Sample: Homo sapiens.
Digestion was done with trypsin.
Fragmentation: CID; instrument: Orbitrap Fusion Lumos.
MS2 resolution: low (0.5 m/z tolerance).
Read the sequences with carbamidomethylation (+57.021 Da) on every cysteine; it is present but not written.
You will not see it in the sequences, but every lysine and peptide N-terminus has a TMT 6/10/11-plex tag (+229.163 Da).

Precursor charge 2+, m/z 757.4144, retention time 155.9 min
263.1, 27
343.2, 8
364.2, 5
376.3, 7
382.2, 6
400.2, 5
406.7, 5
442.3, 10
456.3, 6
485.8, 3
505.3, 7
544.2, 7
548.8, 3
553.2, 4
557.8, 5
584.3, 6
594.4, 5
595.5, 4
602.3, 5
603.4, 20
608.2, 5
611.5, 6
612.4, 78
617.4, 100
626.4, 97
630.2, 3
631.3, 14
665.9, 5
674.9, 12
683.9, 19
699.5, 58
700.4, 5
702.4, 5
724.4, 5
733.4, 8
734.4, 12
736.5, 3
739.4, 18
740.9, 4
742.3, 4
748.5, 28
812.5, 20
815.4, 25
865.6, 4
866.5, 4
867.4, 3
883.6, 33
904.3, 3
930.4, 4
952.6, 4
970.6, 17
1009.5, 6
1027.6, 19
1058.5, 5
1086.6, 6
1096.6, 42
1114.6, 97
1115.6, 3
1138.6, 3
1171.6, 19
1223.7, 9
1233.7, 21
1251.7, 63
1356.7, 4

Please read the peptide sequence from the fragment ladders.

Charge 2+ and m/z 757.4144 put the neutral mass of the precursor at 1512.814 Da.

The y ladder begins at 19.018 (water plus a proton) and is read from the C-terminus:
y2 263.1: +244.1 = possibly D + E, or F + P, or L/I + M, or M(+15.99) + P (order not shown)
y3 400.2: +137.1 = H
y5 544.2: +144.0 = possibly G + S (order not shown)
y6 631.3: +87.1 = S
y7 702.4: +71.1 = A
y8 815.4: +113.0 = L/I
y9 930.4: +115.0 = D
y10 1058.5: +128.1 = Q
y11 1171.6: +113.1 = L/I
MH+ minus the last y ion: 342.2 = L/I with the terminal +229.16

We read the b series from the N-terminus, starting from a proton (1.007):
b1 343.2: +342.2 = L/I with the terminal +229.16
b2 456.3: +113.1 = L/I
b3 584.3: +128.0 = Q
b4 699.5: +115.2 = D
b5 812.5: +113.0 = L/I
b6 883.6: +71.1 = A
b7 970.6: +87.0 = S
b8 1027.6: +57.0 = G
b9 1114.6: +87.0 = S
b10 1251.7: +137.1 = H
Going from the last b ion to the whole peptide (MH+ minus water): 244.1 = possibly D + E, or F + P, or L/I + M, or M(+15.99) + P (order not shown)

Combined: LLQDLASGSH<gap 244.1>. These steps give only the mass of each gap. Any L could be I.

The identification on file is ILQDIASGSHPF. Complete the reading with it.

- PF: calculated 244.121, observed 244.1
Total: 1512.814 Da calculated, 1512.814 Da from the precursor.

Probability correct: 99%
Annotation:
263.1	y2
343.2	b1
382.2	y3-18
400.2	y3
456.3	b2
544.2	y5
584.3	b3
626.4	b10^2
631.3	y6
674.9	b11^2
699.5	b4
700.4	b4 isotope
702.4	y7
748.5	parent-18^2
812.5	b5
815.4	y8
865.6	b6-18
866.5	b6-17
883.6	b6
930.4	y9
952.6	b7-18
970.6	b7
1009.5	b8-18
1027.6	b8
1058.5	y10
1086.6	a9
1096.6	b9-18
1114.6	b9
1115.6	b9 isotope
1171.6	y11
1223.7	a10
1233.7	b10-18
1251.7	b10